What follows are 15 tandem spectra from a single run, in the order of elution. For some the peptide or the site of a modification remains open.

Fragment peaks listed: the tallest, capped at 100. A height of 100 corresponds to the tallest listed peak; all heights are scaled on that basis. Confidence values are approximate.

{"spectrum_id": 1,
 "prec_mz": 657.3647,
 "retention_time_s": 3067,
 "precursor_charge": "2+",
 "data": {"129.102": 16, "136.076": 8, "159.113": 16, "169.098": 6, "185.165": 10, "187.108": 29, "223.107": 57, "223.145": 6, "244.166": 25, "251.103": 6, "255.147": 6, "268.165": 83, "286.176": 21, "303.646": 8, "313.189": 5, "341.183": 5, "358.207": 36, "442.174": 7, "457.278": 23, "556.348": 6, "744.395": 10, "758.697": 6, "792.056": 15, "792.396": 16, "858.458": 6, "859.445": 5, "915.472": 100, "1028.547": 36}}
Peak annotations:
y1-H2O: 129.102
a2: 159.113
b2-H2O: 169.098
b2: 187.108
y2: 244.166
b3-H2O: 268.165
b3: 286.176
int. VVN: 313.189
y3-NH3: 341.183
y3: 358.207
y4: 457.278
y5: 556.348
y7: 744.395
y8: 858.458
y9: 915.472
y10: 1028.547
Candidate: VSVIGNGMVVNPK, 99%
Intensity explained: 74% | Species: Streptococcus mutans | Neutral mass: 1312.715 Da

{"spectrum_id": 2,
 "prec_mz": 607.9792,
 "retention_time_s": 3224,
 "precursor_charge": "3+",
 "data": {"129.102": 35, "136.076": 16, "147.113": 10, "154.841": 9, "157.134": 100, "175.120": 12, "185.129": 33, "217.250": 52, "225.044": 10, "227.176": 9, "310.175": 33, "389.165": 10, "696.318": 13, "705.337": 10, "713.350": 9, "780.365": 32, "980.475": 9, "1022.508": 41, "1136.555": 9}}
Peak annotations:
y1-H2O: 129.102
imm(Y): 136.076
y1: 147.113
a2: 157.134
b2: 185.129
y2: 310.175
int. TTDA: 389.165
y6: 696.318
y9: 1022.508
y10: 1136.555
Candidate: AITTDALNPTKAAEDYK, 90%
Intensity explained: 66% | Species: Streptococcus mutans | Neutral mass: 1820.916 Da

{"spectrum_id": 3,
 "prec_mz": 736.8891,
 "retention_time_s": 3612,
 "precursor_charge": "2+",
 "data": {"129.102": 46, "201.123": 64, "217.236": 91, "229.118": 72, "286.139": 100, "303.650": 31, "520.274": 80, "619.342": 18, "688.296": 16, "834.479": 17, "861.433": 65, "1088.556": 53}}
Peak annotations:
y1-H2O: 129.102
a2: 201.123
b2: 229.118
b3: 286.139
y6: 520.274
y7: 619.342
y9: 861.433
y11: 1088.556
Candidate: DLGVNLNQVSGTGAK, 90%
Intensity explained: 76% | Species: Streptococcus mutans | Neutral mass: 1471.764 Da

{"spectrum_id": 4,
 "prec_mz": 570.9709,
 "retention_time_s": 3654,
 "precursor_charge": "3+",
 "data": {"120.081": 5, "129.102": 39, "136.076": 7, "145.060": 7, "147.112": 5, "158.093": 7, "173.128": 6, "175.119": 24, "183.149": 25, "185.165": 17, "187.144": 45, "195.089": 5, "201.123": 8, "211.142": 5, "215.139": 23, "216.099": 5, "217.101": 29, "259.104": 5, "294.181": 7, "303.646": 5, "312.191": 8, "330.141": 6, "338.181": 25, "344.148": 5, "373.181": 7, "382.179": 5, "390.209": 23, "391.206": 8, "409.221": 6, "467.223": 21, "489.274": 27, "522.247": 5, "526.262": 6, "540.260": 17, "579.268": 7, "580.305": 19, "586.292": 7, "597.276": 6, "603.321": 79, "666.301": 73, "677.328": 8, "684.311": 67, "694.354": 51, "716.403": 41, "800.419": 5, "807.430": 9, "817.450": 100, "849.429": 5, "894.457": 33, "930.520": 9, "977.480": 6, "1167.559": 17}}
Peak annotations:
y1-NH3: 158.093
int. VT-CO: 173.128
y1: 175.119
int. PI-CO: 183.149
int. LT-CO: 187.144
b2: 195.089
int. VT: 201.123
int. PI: 211.142
int. LT: 215.139
int. TN: 216.099
int. PIT-H2O: 294.181
int. PIT: 312.191
y3-NH3: 373.181
b8-H2O++: 382.179
y3: 390.209
b4-H2O: 391.206
b4: 409.221
y4: 489.274
b5-H2O: 522.247
b5: 540.260
b6-H2O: 579.268
y5-NH3: 586.292
b6: 597.276
y5: 603.321
b7-H2O: 666.301
b7: 684.311
y6: 716.403
y7-NH3: 800.419
y7: 817.450
b9: 894.457
y8: 930.520
b10-H2O: 977.480
Candidate: HGLTMGSPITLNVTNR, 99%
Intensity explained: 71% | Species: Streptococcus mutans | Neutral mass: 1709.891 Da
Likely also present: GSNATISGESLNLEYR, charge 3, m/z 570.95; its peaks: b2 145.060, b3 259.104, b4 330.141, y2 338.181, y3 467.223, y4 580.305, y5 694.354, y6 807.430, y10 1167.559

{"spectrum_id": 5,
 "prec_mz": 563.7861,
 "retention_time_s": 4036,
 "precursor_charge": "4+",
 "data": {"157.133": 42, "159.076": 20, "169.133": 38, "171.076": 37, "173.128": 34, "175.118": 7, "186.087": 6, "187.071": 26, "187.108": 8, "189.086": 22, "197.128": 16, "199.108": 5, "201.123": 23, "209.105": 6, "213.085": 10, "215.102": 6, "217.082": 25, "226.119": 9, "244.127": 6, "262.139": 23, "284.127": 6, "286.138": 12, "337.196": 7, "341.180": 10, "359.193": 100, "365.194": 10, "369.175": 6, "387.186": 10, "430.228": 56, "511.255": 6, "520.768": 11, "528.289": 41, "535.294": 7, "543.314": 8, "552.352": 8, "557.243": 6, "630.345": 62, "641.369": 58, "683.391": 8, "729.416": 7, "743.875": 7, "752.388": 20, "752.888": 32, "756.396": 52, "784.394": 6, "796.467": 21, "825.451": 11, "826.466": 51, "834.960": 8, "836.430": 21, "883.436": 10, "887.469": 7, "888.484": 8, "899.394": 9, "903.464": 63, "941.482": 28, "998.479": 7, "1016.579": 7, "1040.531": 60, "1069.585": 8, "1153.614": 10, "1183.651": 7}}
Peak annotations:
y1: 175.118
a2: 189.086
b2: 217.082
int. AGVH: 365.194
y4-NH3: 511.255
y8++: 520.768
y4: 528.289
y5: 641.369
y6: 756.396
y14++: 836.430
y7: 903.464
y8: 1040.531
y9: 1153.614
Candidate: TDAGVHAYGQVIHFDLPQQR, 90%
Intensity explained: 31% | Species: Streptococcus mutans | Neutral mass: 2251.115 Da
Likely also present: ADVTPVKNIMLKDPVSIAPDK, charge 4, m/z 563.57; its peaks: b2 187.071, y2 262.139, b3 286.138, y3 359.193, b4 387.186, y4 430.228, y5 543.314, y6 630.345, y7 729.416, y8 826.466, y10 1069.585

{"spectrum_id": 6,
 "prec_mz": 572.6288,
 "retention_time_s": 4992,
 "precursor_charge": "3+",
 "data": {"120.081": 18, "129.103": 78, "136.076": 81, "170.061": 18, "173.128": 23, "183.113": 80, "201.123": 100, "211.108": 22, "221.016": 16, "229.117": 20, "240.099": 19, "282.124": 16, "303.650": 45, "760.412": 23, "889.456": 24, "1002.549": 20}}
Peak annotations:
y1-H2O: 129.103
a2: 201.123
b2-H2O: 211.108
b2: 229.117
y6: 760.412
y7: 889.456
y8: 1002.549
Candidate: EVDLEQLEEDLKQK, 90%
Intensity explained: 48% | Species: Streptococcus mutans | Neutral mass: 1714.865 Da

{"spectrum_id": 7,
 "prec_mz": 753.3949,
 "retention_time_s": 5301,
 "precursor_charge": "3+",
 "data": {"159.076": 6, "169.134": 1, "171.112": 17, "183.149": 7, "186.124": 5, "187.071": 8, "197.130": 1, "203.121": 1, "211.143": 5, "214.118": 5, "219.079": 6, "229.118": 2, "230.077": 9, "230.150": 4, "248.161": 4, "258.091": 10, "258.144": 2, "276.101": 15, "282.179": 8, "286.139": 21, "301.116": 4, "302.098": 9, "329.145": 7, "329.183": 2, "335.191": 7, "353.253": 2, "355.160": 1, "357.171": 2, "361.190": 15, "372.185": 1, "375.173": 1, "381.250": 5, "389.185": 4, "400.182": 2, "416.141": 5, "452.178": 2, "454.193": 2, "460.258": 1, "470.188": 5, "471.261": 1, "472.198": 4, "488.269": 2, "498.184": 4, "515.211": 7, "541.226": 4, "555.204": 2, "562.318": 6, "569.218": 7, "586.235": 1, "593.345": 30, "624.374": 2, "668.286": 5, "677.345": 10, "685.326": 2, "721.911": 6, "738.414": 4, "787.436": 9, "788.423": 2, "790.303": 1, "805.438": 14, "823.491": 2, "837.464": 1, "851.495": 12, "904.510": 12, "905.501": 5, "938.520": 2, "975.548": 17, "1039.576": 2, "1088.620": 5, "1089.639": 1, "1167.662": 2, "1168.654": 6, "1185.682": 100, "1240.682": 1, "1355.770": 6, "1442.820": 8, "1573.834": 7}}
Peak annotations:
int. DA-CO: 159.076
b2: 171.112
int. IP-CO: 183.149
int. NV-CO: 186.124
int. DA: 187.071
int. IP: 211.143
int. NV: 214.118
int. MS: 219.079
int. ID: 229.118
int. DN: 230.077
y2-H2O: 230.150
y2: 248.161
int. MSG-H2O: 258.091
a3: 258.144
int. MSG: 276.101
int. PLA: 282.179
b3: 286.139
int. ADN: 301.116
int. DAD: 302.098
int. DNV: 329.145
a4: 329.183
y3: 335.191
b4: 357.171
int. GIPL: 381.250
int. MSGI: 389.185
int. ADNV: 400.182
int. DADN: 416.141
b5-H2O: 454.193
b5: 472.198
y9++: 488.269
y5: 562.318
b6-NH3: 569.218
b6: 586.235
y11++: 593.345
int. PLAVKD: 624.374
b7-NH3: 668.286
y6: 677.345
b7: 685.326
y14++: 721.911
y15++: 787.436
y7-NH3: 788.423
y7: 805.438
y8: 904.510
y9: 975.548
y10: 1088.620
y11-H2O: 1167.662
y11-NH3: 1168.654
y11: 1185.682
y13: 1355.770
y14: 1442.820
y15: 1573.834
Candidate: GIDADNVMSGIPLAVKDNISTK, 99%
Intensity explained: 84% | Species: Streptococcus mutans | Neutral mass: 2257.163 Da

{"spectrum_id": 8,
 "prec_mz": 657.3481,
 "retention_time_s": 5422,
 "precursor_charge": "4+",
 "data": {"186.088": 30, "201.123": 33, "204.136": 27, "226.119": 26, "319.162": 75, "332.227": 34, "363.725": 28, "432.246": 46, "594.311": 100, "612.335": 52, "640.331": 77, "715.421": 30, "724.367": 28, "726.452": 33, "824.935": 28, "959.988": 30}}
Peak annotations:
b2: 186.088
y2: 204.136
int. PAG: 226.119
y3: 332.227
b6: 612.335
y13++: 724.367
Candidate: QGIIAEPAGAASIAALEEMKDDIKGK, 60%
Neutral mass: 2625.363 Da

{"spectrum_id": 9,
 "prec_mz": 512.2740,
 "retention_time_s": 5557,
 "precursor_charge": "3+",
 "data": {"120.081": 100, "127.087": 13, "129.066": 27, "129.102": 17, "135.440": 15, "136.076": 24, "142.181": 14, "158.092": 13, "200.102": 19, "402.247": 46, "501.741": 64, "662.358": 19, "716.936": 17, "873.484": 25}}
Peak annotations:
imm(F): 120.081
b2: 129.066
y1-NH3: 158.092
b3: 200.102
y4: 402.247
y6: 662.358
Candidate: GAAADIVFQM[Oxidation]LGGIR, 90%
Intensity explained: 54% | Species: Streptococcus mutans | Neutral mass: 1533.800 Da

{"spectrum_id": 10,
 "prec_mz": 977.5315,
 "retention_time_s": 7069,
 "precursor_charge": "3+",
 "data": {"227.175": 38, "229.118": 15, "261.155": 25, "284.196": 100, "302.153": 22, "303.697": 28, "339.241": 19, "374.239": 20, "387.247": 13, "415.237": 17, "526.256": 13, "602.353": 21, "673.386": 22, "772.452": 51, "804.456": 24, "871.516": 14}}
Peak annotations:
b2: 227.175
int. ID: 229.118
y2: 261.155
b3: 284.196
int. LGM: 302.153
y3: 374.239
b4: 415.237
y5: 602.353
y6: 673.386
y7: 772.452
y8: 871.516
Candidate: LLGMIDVESLNNNYKQNLVVADILNK, 90%
Intensity explained: 78% | Species: Streptococcus mutans | Neutral mass: 2929.573 Da

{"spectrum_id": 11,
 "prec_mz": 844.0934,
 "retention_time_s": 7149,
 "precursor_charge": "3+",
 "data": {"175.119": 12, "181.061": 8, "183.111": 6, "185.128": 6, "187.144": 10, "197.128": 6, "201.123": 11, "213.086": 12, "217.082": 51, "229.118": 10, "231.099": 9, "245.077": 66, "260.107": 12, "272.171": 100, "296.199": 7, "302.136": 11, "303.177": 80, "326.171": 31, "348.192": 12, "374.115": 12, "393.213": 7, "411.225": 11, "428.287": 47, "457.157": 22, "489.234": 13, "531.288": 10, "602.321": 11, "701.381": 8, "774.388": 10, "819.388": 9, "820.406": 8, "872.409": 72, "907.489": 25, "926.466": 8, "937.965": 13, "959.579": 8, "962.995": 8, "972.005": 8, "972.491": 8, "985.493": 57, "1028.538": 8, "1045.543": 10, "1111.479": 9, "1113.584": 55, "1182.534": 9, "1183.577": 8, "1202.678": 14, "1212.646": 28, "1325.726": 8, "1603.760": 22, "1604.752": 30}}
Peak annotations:
y1: 175.119
int. PV: 197.128
int. VE-CO: 201.123
int. ET-H2O: 213.086
a2: 217.082
int. VE: 229.118
int. ET: 231.099
b2: 245.077
y2: 303.177
int. EPV: 326.171
b3: 374.115
b4-H2O: 457.157
int. PVEY: 489.234
y4: 531.288
int. PVEYL: 602.321
int. PVEYLV: 701.381
y7: 872.409
y15++: 907.489
y16-H2O++: 962.995
y16++: 972.005
y8: 985.493
y17++: 1028.538
y9: 1113.584
y10: 1212.646
y11: 1325.726
Candidate: DEETLEPVEYLVKLPEDIDQR, 99%
Intensity explained: 61% | Species: Streptococcus mutans | Neutral mass: 2529.258 Da

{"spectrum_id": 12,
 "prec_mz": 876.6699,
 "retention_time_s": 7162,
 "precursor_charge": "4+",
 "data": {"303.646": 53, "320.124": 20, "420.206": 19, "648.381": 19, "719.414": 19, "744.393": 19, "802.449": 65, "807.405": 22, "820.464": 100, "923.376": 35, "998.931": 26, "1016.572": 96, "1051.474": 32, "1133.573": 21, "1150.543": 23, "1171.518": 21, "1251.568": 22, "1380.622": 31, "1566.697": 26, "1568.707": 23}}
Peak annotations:
int. FDG: 320.124
y4: 420.206
b6: 648.381
b7: 719.414
b8-H2O: 802.449
b8: 820.464
y9: 923.376
y18++: 998.931
b10: 1016.572
y10: 1051.474
y11: 1150.543
y12: 1251.568
y13: 1380.622
y14: 1566.697
Candidate: NLGIHIATPVFDGATSDDLWETVKEAGMDSDAK, 90%
Intensity explained: 77% | Species: Streptococcus mutans | Neutral mass: 3502.650 Da

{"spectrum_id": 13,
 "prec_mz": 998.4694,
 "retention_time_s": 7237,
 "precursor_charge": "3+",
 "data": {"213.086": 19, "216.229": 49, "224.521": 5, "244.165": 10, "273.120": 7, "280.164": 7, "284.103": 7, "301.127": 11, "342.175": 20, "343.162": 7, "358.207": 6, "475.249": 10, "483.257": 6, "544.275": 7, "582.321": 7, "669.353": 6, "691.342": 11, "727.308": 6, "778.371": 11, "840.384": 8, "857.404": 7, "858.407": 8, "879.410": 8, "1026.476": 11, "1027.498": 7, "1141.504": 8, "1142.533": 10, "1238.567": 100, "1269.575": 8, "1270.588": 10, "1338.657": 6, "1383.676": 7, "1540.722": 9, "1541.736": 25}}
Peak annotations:
int. PD: 213.086
y2: 244.165
int. SAN: 273.120
b2-NH3: 284.103
b2: 301.127
int. LGDG: 343.162
y3: 358.207
int. PISAN: 483.257
y5: 544.275
int. PISANV: 582.321
y6: 691.342
b7-NH3: 727.308
y7: 778.371
b8-NH3: 840.384
b8: 857.404
y8: 879.410
y9: 1026.476
y10: 1141.504
y11: 1238.567
y26-NH3++: 1338.657
Candidate: WNLGDGTITESPISANVPDFTSFGENPK, 90%
Intensity explained: 59% | Species: Streptococcus mutans | Neutral mass: 2992.386 Da

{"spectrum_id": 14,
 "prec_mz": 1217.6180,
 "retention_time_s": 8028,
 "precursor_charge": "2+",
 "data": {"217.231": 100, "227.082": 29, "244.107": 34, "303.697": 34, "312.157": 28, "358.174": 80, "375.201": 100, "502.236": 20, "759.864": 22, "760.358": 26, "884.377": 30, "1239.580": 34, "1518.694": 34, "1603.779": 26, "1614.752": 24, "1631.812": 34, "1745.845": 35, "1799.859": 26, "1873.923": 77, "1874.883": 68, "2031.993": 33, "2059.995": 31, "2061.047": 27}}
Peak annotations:
y3: 375.201
b14++: 759.864
b14: 1518.694
b15-NH3: 1614.752
b15: 1631.812
y16: 1799.859
b17: 1873.923
b19: 2059.995
Candidate: ISTFSVGPDRDQTNILESVWGL, 60%
Neutral mass: 2433.221 Da

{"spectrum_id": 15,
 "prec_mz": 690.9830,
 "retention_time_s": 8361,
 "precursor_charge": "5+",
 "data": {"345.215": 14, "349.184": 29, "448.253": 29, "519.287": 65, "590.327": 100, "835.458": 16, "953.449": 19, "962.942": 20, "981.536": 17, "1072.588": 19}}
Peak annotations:
y3: 349.184
y4: 448.253
y5: 519.287
y6: 590.327
Candidate: GIETAVATAVDELKAIAQPVSGKEAIAQVAAVSSR, 60%
Neutral mass: 3449.879 Da

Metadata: Species: Streptococcus mutans serotype C. Recorded for this sample: material: cytoplasmic membrane; medium: Terleckyj defined medium; genotype: sfp deletion. Digestion protease: trypsin. Spectra from Q Exactive HF.